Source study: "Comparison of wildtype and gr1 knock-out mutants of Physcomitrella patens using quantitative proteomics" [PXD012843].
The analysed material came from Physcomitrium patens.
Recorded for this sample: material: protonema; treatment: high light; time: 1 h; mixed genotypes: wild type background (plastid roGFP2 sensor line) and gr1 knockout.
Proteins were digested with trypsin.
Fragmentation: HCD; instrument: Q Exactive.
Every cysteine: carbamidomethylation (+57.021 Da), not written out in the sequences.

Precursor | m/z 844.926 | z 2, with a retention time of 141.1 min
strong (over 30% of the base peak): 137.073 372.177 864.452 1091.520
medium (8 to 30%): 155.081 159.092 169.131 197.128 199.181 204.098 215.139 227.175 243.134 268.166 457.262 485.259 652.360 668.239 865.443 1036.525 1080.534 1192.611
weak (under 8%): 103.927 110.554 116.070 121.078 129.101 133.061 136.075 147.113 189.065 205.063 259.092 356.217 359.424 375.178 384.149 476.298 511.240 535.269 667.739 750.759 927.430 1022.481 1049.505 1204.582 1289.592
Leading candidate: IEELLPTGSVDQMTR 0.90
Share of listed intensity explained: 35%
Bond coverage: 5 of 14
Organism: Physcomitrium patens
Observed mass: 1687.837 Da
What each peak is:
- 535.269: y4
- 1091.520: y10
- 1204.582: y11
- 243.134: b2
- 372.177: b3
- 485.259: b4
- 215.139: a2
- 457.262: a4
- 356.217: internal ELL